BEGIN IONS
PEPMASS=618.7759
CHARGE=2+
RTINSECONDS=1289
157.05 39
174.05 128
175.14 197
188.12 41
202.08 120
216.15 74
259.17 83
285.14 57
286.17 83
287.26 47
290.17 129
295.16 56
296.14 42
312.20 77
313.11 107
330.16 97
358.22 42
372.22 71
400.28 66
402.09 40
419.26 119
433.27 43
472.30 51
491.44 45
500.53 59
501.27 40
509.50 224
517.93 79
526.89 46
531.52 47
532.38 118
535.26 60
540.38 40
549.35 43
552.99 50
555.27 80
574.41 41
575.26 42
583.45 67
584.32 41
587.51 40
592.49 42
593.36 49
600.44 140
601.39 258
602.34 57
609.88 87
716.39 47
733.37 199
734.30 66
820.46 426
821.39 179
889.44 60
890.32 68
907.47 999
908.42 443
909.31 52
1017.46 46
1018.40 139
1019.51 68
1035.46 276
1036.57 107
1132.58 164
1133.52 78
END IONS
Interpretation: NSQSSNSLEDR, probability 99%
Calculated monoisotopic mass: 1235.5378 Da
Precursor error: -0.5 ppm
Precursor neutral mass: 1235.537 Da
Matched peaks: 175.14 = y1, 290.17 = y2, 419.26 = y3, 532.38 = y4, 733.37 = y6, 820.46 = y7, 907.47 = y8, 1035.46 = y9, 202.08 = b2, 330.16 = b3, 157.05 = y1-H2O, 716.39 = y6-NH3, 889.44 = y8-H2O, 890.32 = y8-NH3, 1017.46 = y9-H2O, 1018.40 = y9-NH3, 509.50 = y9-H2O++, 312.20 = b3-H2O, 313.11 = b3-NH3, 400.28 = b4-NH3, 174.05 = a2, 601.39 = y5-H2O or b6-NH3, 609.88 = p-H2O++, 734.30 = y6 13C, 821.39 = y7 13C, 908.42 = y8 13C, 1019.51 = y9-NH3 13C, 1036.57 = y9 13C

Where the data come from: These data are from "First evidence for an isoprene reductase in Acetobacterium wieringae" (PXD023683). Experimental condition: organism: enrichment culture (Acetobacterium wieringae and Comamonas sp.); material: cells; medium: H2/bicarbonate minimal medium; treatment: no isoprene; time: 10 days. Protein digestion was performed with trypsin. MS instrument: Orbitrap Fusion Lumos | fragmentation: HCD. The fragment scans are low resolution (about ±0.5 m/z).